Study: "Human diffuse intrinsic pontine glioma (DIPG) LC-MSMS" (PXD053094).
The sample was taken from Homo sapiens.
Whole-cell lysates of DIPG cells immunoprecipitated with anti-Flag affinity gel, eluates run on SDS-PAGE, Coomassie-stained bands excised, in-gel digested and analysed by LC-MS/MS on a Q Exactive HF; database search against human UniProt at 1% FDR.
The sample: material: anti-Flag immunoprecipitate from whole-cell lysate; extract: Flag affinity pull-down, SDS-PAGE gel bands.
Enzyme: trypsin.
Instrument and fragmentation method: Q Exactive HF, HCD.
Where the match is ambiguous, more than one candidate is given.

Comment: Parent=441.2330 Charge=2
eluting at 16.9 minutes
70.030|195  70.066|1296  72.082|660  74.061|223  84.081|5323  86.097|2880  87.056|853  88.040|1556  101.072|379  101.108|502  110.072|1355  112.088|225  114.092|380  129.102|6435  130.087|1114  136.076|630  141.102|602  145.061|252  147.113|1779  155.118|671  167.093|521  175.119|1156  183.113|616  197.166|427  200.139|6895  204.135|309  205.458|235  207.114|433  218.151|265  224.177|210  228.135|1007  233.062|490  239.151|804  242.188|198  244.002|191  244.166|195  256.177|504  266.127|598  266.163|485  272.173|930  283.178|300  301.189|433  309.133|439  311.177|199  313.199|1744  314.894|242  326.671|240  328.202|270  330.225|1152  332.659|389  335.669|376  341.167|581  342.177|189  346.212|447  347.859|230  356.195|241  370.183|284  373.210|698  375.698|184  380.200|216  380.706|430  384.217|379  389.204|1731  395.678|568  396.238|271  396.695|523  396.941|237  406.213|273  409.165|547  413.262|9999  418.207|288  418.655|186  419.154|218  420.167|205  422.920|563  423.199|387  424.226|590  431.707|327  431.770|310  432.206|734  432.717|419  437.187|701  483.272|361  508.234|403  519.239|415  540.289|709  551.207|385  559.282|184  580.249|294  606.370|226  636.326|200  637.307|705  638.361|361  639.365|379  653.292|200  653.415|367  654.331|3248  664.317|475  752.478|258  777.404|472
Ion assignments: imm. K-NH3 = 84.081, imm. L/I = 86.097, a1 = 87.056, imm. Q = 101.072, imm. K = 101.108, imm. H = 110.072, y1-H2O = 129.102, y1-NH3 = 130.087, y1 = 147.113, a2 = 200.139, y2 = 218.151, b2 = 228.135, internal-NGH = 309.133, b6++ = 332.659, b3 = 342.177, y3 = 346.212, y7-NH3++ = 375.698, y7++ = 384.217, precursor-NH3++ = 432.717, internal-NGHQ = 437.187, y4 = 483.272, b5-NH3 = 519.239, y5 = 540.289, a6 = 636.326, y6-NH3 = 637.307, y6 = 654.331, b6 = 664.317
Assignment: NINGHQAK
Reliability: 99%
Not ruled out: n/a
Formula: C36H60N14O12
Theoretical neutral mass: 880.4515 Da
Mass error: -0.1 ppm
Matched intensity: 46%
From protein: Metalloproteinase inhibitor 2 (TIMP2, P16035)
Position in protein: 182-189
Residues the ladder does not order: none